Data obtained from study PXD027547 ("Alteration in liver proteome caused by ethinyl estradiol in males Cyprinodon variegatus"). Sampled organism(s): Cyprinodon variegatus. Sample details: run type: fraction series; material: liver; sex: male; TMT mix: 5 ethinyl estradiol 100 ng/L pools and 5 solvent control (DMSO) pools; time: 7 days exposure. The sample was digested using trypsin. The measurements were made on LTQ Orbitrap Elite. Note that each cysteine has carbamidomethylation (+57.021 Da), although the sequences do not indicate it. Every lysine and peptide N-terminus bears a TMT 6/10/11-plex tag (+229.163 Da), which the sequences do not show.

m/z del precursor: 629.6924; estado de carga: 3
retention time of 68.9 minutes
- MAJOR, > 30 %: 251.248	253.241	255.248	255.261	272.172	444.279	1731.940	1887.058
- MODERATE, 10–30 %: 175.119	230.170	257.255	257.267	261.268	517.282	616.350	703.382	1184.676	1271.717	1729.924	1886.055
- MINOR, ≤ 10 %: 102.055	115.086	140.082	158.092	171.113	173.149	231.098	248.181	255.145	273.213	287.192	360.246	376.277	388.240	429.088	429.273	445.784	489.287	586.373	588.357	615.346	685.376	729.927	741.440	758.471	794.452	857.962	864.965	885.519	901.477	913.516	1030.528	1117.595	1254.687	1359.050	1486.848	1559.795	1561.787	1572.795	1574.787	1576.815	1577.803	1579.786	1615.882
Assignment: GTEVSPTEVKEPR (confidence 99%)
Modifications: only the fixed ones | Molecular formula: C76[13C]8H141N19[15N]2O27 | Error: +2.1 ppm | Backbone bonds with an ion: 11 of 12 | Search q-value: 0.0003 | From protein: Syntrophin alpha 1 (A0A3Q2FEF8)
Marked peaks: Imm-E (102.055), y1-NH3 (158.092), y1 (175.119), tag ion (230.170), y2-NH3 (255.145), y2 (272.172), b1 (287.192), a2 (360.246), b2 (388.240), y5++ (429.273), a3 (489.287), b3 (517.282), int EVK (586.373), a4 (588.357), b4 (616.350), b5-H2O (685.376), b5 (703.382), y4-NH3 (741.440), y4 (758.471), b7 (901.477), int PTEVKE (913.516), b8 (1030.528), y8 (1184.676), y9-NH3 (1254.687), y9 (1271.717), b10 (1486.848), b11 (1615.882), precursor (1887.058)